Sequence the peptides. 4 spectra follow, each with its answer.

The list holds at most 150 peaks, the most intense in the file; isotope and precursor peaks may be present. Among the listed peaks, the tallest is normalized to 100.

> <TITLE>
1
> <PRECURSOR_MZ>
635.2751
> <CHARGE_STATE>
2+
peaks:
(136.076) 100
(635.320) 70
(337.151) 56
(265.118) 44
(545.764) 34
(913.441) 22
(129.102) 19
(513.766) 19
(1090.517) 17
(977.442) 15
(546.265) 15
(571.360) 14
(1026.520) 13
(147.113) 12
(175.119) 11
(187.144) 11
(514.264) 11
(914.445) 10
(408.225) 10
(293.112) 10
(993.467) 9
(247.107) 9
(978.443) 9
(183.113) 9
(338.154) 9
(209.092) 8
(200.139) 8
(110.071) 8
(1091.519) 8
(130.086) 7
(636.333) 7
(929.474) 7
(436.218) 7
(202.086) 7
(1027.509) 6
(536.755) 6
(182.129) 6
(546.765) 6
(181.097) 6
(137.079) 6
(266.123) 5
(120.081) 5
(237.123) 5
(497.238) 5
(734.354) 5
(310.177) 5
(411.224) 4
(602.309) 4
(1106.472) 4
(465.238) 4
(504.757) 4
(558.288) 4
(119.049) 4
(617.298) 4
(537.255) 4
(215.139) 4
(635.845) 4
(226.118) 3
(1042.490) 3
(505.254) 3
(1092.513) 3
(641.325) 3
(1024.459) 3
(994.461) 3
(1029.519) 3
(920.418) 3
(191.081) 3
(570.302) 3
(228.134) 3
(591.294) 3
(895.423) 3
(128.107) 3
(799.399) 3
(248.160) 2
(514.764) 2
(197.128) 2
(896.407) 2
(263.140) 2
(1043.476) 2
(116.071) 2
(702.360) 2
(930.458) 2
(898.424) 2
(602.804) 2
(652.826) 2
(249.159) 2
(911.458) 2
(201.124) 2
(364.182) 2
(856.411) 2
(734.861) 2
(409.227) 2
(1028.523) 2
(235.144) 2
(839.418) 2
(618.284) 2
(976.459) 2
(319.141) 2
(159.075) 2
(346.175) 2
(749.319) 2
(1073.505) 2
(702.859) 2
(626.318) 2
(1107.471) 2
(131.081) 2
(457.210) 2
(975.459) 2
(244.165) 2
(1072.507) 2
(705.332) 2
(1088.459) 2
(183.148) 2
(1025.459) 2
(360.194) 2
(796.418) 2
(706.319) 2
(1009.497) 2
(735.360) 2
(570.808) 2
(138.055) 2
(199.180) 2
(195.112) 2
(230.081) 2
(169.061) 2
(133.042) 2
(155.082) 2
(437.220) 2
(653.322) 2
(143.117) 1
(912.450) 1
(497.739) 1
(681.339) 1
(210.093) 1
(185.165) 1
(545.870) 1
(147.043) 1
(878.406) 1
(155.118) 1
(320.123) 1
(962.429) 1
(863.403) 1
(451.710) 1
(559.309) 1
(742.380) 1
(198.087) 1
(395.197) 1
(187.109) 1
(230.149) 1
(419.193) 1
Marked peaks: y1 +K (147.113) | y2 +Y (310.177) | y3 +T (411.224) | y4 +F (558.288) | y5 +M[Oxidation] (705.332) | y7 +GT (863.403) | y8 +G (920.418) | y9 +G (977.442) | y10 +E (1106.472) | b2 +YE (293.112) | y1-H2O (129.102) | y1-NH3 (130.086) | y5-CH4SO (641.325) | y6-CH4SO (742.380) | y7-CH4SO (799.399) | y8-H2O(2+) (451.710) | y9-CH4SO (913.441) | y10-CH4SO (1042.490) | y10-H2O (1088.459) | a2 (265.118) | immonium F (120.081) | immonium Y (136.076) | immonium Y M+1 (137.079) | a2 M+1 (266.123) | y9-CH4SO M+1 (914.445) | y9 M+1 (978.443) | y10 M+1 (1107.471)
Peptide candidates:
1. YEGGGTM[Oxidation]FTYK, 99%
PTMs: oxidation on M7 | Chemical formula: C57H80N12O19S | Error: -2.1 ppm | Matched intensity: 33% | Source protein: Thrombospondin type-1 domain-containing protein 4 (THSD4, Q6ZMP0) | Position in protein: 475-485 | Precursor neutral mass: 1268.536 Da

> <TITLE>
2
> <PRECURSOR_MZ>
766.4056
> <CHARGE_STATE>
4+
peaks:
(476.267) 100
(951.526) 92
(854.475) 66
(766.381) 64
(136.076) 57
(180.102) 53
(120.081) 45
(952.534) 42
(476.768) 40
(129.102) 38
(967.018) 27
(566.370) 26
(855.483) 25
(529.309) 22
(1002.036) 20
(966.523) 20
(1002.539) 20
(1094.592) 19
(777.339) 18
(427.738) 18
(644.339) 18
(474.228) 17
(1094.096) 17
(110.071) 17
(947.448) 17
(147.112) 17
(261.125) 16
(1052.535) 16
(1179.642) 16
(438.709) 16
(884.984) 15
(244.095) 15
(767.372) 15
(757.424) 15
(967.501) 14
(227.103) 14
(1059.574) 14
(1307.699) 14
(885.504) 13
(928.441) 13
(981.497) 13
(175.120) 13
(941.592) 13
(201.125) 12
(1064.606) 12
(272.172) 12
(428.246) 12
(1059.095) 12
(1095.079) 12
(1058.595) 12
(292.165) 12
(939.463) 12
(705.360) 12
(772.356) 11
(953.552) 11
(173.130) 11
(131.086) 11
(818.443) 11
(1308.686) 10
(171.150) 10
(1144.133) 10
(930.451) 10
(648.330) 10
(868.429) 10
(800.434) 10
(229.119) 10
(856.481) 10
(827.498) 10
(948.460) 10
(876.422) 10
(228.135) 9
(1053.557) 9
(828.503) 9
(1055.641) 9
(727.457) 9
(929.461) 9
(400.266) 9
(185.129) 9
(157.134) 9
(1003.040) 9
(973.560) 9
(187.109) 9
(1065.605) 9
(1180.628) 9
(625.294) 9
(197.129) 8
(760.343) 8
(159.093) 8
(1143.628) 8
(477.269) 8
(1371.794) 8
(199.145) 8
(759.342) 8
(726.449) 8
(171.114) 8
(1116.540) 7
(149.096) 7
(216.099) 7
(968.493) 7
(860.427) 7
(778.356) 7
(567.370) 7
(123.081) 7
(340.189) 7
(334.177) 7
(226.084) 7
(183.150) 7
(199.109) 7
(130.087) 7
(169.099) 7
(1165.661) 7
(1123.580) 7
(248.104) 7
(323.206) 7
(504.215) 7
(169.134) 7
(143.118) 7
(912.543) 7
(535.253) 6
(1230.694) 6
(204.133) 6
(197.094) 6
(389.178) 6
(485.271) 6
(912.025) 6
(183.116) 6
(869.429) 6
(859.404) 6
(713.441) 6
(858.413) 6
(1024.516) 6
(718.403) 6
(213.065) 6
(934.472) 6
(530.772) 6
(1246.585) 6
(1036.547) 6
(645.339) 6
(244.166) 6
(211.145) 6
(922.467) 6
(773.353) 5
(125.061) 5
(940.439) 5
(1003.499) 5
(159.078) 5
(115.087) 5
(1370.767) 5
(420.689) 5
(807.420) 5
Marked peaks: y1 +R (175.120) | y2 +P (272.172) | y3 +K (400.266) | y4 +E (529.309) | y5 +D (644.339) | y6 +L (757.424) | y7 +P (854.475) | y7(2+) (427.738) | y8 +P (951.526) | y8(2+) (476.267) | y9 +L (1064.606) | y10 +D (1179.642) | y11 +Q (1307.699) | y12(2+) +K (718.403) | y15(2+) +GIY (884.984) | y16(2+) +Y (966.523) | y17(2+) +A (1002.036) | y18(2+) +L (1058.595) | y19(2+) +A (1094.096) | y20(2+) +V (1143.628) | b2 +LM[Oxidation] (261.125) | b4 +NE (504.215) | b7 +TTA (777.339) | b8 +V (876.422) | b9 +A (947.448) | b2-CH4SO (197.129) | b7-H2O (759.342) | b8-H2O (858.413) | b8-NH3 (859.404) | internal AV-CO (143.118) | internal AL-CO (157.134) | internal AV (171.114) | internal LP-CO (183.150) | internal AL (185.129) | internal DL-CO (201.125) | internal LP (211.145) | internal NE-CO (216.099) | internal NE-H2O (226.084) | internal DL (229.119) | internal NE (244.095) | internal YK (292.165) | internal YGI (334.177) | internal KQDL (485.271) | internal YKQD (535.253) | immonium Y (136.076) | y8(2+) M+1 (476.768) | y8(2+) M+2 (477.269) | y5 M+1 (645.339) | y7 M+1 (855.483) | y7 M+2 (856.481) | b9 M+1 (948.460) | y8 M+1 (952.534) | y16(2+) M+1 (967.018) | y17(2+) M+1 (1002.539) | y17(2+) M+2 (1003.040) | y18(2+) M+1 (1059.095) | y9 M+1 (1065.605) | y19(2+) M+1 (1094.592) | y20(2+) M+1 (1144.133)
Peptide candidates:
1. LM[Oxidation]NETTAVALAYGIYKQDLPPLDEKPR, 99%
PTMs: oxidation on M2 | Chemical formula: C137H220N34O43S | Error: +4.5 ppm | Matched intensity: 51% | Source protein: Heat shock 70 kDa protein 4L (HSPA4L, O95757) | Position in protein: 170-196 | Precursor neutral mass: 3061.593 Da

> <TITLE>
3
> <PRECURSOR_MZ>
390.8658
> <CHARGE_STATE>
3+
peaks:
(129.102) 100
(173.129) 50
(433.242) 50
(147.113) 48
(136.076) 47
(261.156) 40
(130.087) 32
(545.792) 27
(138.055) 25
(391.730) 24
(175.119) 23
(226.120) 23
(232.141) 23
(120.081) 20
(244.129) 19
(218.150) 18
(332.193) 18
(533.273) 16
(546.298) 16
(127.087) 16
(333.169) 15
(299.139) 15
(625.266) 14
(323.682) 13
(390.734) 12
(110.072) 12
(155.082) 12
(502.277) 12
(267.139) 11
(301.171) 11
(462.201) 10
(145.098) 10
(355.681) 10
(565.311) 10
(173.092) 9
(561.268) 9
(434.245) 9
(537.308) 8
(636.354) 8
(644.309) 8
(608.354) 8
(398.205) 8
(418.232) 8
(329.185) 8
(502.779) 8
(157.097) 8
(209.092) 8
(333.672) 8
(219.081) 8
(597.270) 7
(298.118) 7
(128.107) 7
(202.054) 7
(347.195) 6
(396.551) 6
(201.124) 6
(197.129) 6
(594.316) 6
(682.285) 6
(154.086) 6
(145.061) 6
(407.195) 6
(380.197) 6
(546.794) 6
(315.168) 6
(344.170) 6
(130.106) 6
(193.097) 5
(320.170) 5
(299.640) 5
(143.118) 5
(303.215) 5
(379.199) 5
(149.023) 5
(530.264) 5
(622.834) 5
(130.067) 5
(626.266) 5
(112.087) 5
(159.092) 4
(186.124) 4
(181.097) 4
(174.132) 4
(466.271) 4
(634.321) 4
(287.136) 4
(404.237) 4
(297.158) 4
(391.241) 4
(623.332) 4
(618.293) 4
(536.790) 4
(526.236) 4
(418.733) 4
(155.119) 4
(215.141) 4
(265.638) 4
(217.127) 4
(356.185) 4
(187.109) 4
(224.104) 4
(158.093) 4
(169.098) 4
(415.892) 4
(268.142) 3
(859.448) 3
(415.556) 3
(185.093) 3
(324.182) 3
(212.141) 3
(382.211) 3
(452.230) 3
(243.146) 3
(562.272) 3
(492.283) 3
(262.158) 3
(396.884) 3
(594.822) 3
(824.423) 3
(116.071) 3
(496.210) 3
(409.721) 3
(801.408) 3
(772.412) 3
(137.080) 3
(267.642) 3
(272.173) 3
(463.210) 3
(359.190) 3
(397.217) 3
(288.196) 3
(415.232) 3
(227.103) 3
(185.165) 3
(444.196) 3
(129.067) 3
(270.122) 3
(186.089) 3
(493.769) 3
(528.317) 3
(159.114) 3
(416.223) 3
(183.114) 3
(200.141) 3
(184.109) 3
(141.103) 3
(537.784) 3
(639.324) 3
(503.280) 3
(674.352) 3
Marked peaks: y1 +K (147.113) | y2 +N (261.156) | y3 +A (332.193) | y4 +T (433.242) | y4(2+) (217.127) | y7 +DYL (824.423) | b2 +AM[Oxidation] (219.081) | b4 +KD (462.201) | b5 +Y (625.266) | y1-H2O (129.102) | y1-NH3 (130.087) | y2-H2O (243.146) | y2-NH3 (244.129) | y3-NH3 (315.168) | y4-H2O (415.232) | y5-H2O (528.317) | b2-CH4SO (155.082) | b4-CH4SO (398.205) | b4-H2O (444.196) | b5-CH4SO (561.268) | b6-CH4SO (674.352) | a5 (597.270) | internal TAN (287.136) | internal KDY (407.195) | immonium Y (136.076) | y1-H2O M+1 (130.106) | immonium Y M+1 (137.080) | y2 M+1 (262.158) | y4 M+1 (434.245) | b5-CH4SO M+1 (562.272) | b5 M+1 (626.266)
Peptide candidates:
1. AM[Oxidation]KDYLTANK, 99%
PTMs: oxidation on M2 | Chemical formula: C50H83N13O17S | Error: +0.4 ppm | Matched intensity: 36% | Source protein: Beta-galactoside alpha-2,6-sialyltransferase 2 (ST6GAL2, Q96JF0) | Position in protein: 224-233 | Precursor neutral mass: 1169.576 Da

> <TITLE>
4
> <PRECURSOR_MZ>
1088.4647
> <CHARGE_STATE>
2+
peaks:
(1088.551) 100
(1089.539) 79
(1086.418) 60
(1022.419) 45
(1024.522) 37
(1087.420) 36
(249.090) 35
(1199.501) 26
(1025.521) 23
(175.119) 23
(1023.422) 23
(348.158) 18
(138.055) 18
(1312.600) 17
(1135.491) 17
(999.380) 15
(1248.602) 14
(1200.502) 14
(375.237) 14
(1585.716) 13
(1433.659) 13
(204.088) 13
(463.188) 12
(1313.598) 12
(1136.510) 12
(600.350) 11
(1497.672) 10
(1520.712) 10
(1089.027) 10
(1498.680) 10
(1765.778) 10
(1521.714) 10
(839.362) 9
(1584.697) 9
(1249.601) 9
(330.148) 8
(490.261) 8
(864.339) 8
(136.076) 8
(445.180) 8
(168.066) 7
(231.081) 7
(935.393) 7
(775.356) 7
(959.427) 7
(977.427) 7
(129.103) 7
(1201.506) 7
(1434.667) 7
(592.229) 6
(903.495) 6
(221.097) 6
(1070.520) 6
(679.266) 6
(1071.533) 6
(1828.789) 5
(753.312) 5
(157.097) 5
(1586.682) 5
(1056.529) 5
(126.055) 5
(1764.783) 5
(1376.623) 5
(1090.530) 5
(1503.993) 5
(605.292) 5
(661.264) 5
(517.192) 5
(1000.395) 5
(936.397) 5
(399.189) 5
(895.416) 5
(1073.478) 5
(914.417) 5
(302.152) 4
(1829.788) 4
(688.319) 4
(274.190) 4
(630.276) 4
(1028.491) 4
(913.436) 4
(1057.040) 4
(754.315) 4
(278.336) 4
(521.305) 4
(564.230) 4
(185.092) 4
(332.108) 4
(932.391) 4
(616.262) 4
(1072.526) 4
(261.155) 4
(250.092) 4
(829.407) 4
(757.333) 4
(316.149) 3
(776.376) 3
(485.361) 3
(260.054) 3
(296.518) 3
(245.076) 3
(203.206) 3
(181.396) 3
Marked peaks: y1 +R (175.119) | y2 +V (274.190) | y3 +T (375.237) | y4 +D (490.261) | y5 +D (605.292) | y7 +SM[Oxidation] (839.362) | y8 +C[Carbamidomethyl] (999.380) | y9 +S (1086.418) | y10 +I (1199.501) | y11 +L (1312.600) | y13 +GQ (1497.672) | y14 +S (1584.697) | y16 +DE (1828.789) | b2 +M[Oxidation]T (249.090) | b3 +V (348.158) | b4 +D (463.188) | b5 +E (592.229) | b6 +S (679.266) | b8 +GQ (864.339) | b9 +L (977.427) | y7-CH4SO (775.356) | y8-CH4SO (935.393) | y9-CH4SO (1022.419) | y14-CH4SO (1520.712) | y16-CH4SO (1764.783) | b2-CH4SO (185.092) | b2-H2O (231.081) | b3-H2O (330.148) | b4-CH4SO (399.189) | b4-H2O (445.180) | b6-H2O (661.264) | b9-H2O (959.427) | b10-NH3 (1073.478) | a2 (221.097) | internal DE (245.076) | internal TVD (316.149) | internal DES (332.108) | b2 M+1 (250.092) | y8-CH4SO M+1 (936.397) | y9-CH4SO M+1 (1023.422) | y9 M+1 (1087.420) | y10 M+1 (1200.502) | y10 M+2 (1201.506) | y11 M+1 (1313.598) | y13 M+1 (1498.680) | y14-CH4SO M+1 (1521.714) | y16-CH4SO M+1 (1765.778) | y16 M+1 (1829.788)
Peptide candidates:
1. M[Oxidation]TVDESGQLISC[Carbamidomethyl]SM[Oxidation]DDTVR, 99%
PTMs: oxidation on M1, carbamidomethylation on C12 and oxidation on M14 | Chemical formula: C84H142N24O37S3 | Error: +0.9 ppm | Matched intensity: 51% | Source protein: WD repeat-containing protein 1 (WDR1, O75083) | Position in protein: 371-389 | Precursor neutral mass: 2174.915 Da

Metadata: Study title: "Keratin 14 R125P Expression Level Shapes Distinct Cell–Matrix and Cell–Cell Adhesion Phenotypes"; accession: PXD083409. The specimen is from Homo sapiens. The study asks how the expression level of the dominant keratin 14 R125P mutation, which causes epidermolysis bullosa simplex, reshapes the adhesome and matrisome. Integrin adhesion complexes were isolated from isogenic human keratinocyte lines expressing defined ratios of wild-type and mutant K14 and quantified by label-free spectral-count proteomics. Recorded for this sample: material: integrin adhesion complexes from keratinocytes; time: 72 h culture; extract: DTBP-crosslinked integrin adhesion complex isolation, in-gel trypsin digestion. Proteins were subjected to digestion with trypsin. The measurements were made on Q Exactive HF.